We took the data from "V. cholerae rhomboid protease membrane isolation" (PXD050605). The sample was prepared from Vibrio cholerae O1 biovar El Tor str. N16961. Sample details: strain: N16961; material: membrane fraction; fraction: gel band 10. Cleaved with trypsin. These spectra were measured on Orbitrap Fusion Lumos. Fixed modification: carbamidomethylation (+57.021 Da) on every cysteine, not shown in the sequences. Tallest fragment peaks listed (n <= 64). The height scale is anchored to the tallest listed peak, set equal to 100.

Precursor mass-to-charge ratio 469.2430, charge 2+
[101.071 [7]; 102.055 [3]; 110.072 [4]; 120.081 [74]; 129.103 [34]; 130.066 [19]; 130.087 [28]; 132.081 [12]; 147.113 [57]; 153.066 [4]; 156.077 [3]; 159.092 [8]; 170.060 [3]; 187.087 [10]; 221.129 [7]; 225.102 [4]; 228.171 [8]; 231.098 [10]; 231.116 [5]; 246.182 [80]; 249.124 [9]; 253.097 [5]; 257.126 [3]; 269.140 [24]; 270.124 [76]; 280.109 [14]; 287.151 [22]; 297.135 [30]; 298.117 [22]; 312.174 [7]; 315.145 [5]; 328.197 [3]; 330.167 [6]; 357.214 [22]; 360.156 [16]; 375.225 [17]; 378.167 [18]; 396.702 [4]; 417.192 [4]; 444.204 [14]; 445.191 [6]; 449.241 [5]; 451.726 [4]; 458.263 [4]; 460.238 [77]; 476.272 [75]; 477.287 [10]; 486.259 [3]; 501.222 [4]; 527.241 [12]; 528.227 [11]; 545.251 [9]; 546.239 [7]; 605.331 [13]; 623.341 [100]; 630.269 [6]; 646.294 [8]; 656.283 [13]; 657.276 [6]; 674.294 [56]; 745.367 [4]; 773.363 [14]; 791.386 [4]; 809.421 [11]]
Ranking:
* QWFTEVK, 99%
Elemental formula: C45H64N10O12
Calculated mass: 936.4705 Da
Precursor error: +1.0 ppm
Cleavages seen: 6 of 6
From protein: Large ribosomal subunit protein bL21 (rplU, Q9KUT0)
Protein's organism: Vibrio cholerae
Measured neutral mass: 936.471 Da
Order taken from the database: none
Fragment ions:
[101.071 [7] <a1>; 102.055 [3] <Imm-E>; 110.072 [4] <unassigned>; 120.081 [74] <Imm-F>; 129.103 [34] <y1-H2O>; 130.066 [19] <unassigned>; 130.087 [28] <y1-NH3>; 132.081 [12] <unassigned>; 147.113 [57] <y1>; 153.066 [4] <unassigned>; 156.077 [3] <unassigned>; 159.092 [8] <Imm-W>; 170.060 [3] <unassigned>; 187.087 [10] <unassigned>; 221.129 [7] <internal FT-CO>; 225.102 [4] <unassigned>; 228.171 [8] <y2-H2O>; 231.098 [10] <internal TE>; 231.116 [5] <unassigned>; 246.182 [80] <y2>; 249.124 [9] <internal FT>; 253.097 [5] <unassigned>; 257.126 [3] <unassigned>; 269.140 [24] <unassigned>; 270.124 [76] <unassigned>; 280.109 [14] <unassigned>; 287.151 [22] <a2>; 297.135 [30] <b2-H2O>; 298.117 [22] <b2-NH3>; 312.174 [7] <y5^2+>; 315.145 [5] <b2>; 328.197 [3] <unassigned>; 330.167 [6] <internal TEV>; 357.214 [22] <y3-H2O>; 360.156 [16] <internal FTE-H2O>; 375.225 [17] <y3>; 378.167 [18] <internal FTE>; 396.702 [4] <y6-NH3^2+>; 417.192 [4] <unassigned>; 444.204 [14] <b3-H2O>; 445.191 [6] <b3-NH3>; 449.241 [5] <unassigned>; 451.726 [4] <unassigned>; 458.263 [4] <y4-H2O>; 460.238 [77] <precursor-H2O^2+>; 476.272 [75] <y4>; 477.287 [10] <unassigned>; 486.259 [3] <unassigned>; 501.222 [4] <unassigned>; 527.241 [12] <unassigned>; 528.227 [11] <unassigned>; 545.251 [9] <b4-H2O>; 546.239 [7] <b4-NH3>; 605.331 [13] <y5-H2O>; 623.341 [100] <y5>; 630.269 [6] <unassigned>; 646.294 [8] <unassigned>; 656.283 [13] <unassigned>; 657.276 [6] <unassigned>; 674.294 [56] <b5-H2O>; 745.367 [4] <unassigned>; 773.363 [14] <b6-H2O>; 791.386 [4] <unassigned>; 809.421 [11] <y6>]